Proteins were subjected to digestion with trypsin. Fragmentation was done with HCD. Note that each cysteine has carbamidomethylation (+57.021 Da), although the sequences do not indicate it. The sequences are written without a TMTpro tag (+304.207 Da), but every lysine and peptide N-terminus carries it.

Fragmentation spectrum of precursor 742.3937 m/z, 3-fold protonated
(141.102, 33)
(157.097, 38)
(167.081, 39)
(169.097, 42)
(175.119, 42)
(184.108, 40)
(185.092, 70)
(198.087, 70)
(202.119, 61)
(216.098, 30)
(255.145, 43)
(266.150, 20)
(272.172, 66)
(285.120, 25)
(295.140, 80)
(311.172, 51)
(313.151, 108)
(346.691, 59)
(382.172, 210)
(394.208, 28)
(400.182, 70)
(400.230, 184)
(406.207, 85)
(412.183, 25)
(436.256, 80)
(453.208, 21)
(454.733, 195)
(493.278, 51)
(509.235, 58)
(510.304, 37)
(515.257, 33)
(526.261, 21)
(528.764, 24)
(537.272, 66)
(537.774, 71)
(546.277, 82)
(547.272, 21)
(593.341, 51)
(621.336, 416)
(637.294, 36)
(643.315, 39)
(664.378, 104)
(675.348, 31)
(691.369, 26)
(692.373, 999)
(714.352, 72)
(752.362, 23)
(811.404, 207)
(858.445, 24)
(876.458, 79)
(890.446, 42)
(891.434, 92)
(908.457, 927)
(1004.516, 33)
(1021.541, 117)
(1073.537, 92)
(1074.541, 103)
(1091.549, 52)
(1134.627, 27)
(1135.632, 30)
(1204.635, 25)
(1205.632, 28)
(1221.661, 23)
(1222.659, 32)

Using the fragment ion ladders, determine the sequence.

The precursor at m/z 742.3937 with charge 3+ has a neutral mass of 2224.159 Da.

Starting from water plus a proton (19.018), the y series reads from the C-terminus:
y1 175.119: +156.101 = R
y2 272.172: +97.053 = P
y3 400.230: +128.058 = Q
y4 515.257: +115.027 = D
y5 643.315: +128.058 = Q
y6 714.352: +71.037 = A
y7 811.404: +97.052 = P
y8 908.457: +97.053 = P
y9 1021.541: +113.084 = L/I
y10 1134.627: +113.086 = L/I
y11 1221.661: +87.034 = S
Difference between MH+ and the last y ion: 1003.51 = unidentified residues

b ladder, read from the N-terminal end, beginning with a proton (1.007):
b1 436.256: +435.249 = M with the terminal +304.21
b2 493.278: +57.022 = G
b3 621.336: +128.058 = Q
b4 692.373: +71.037 = A
b6 876.458: +184.085 = a mass that would fit P + S
b7 1004.516: +128.058 = Q
b8 1091.549: +87.033 = S
b9 1204.635: +113.086 = L/I

The steps fix MGQA<184.085>QSLLPPAQDQPR, where a mass stands for residues that they leave open. L is written for L/I.

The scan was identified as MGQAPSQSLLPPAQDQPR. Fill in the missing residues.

184.085: PS, 184.085 by calculation
Total: 2224.159 Da calculated, 2224.159 Da from the precursor.

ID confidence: almost certain, 99%
Peak assignments: b4 at 692.373, y8 at 908.457, b3 at 621.336, y7 at 811.404, y8(2+) at 454.733, y3 at 400.230, y9 at 1021.541, internal PSQ at 313.151, a4 at 664.378, b8-H2O M+1 at 1074.541, b8-H2O at 1073.537, y8-NH3 at 891.434, y7(2+) at 406.207, internal PSQ-H2O at 295.140, b1 at 436.256, b6 at 876.458, y6 at 714.352, internal PS at 185.092, internal PSQS at 400.182, internal SQ-H2O at 198.087, y2 at 272.172, internal PPAQD at 509.235, b8 at 1091.549, b2 at 493.278, a3 at 593.341, y2-NH3 at 255.145, y1 at 175.119, internal AP at 169.097, y8-H2O at 890.446, y5 at 643.315, internal PS-H2O at 167.081, internal PS-CO at 157.097, internal PPAQDQ at 637.294, internal AP-CO at 141.102, b7 at 1004.516, y4 at 515.257, y11 M+1 at 1222.659, b4-NH3 at 675.348, internal SQ at 216.098, y10 M+1 at 1135.632, b9 M+1 at 1205.632, internal PPAQ at 394.208, y10 at 1134.627, b9 at 1204.635, internal PAQD at 412.183, b6-H2O at 858.445, y11 at 1221.661, internal PPA at 266.150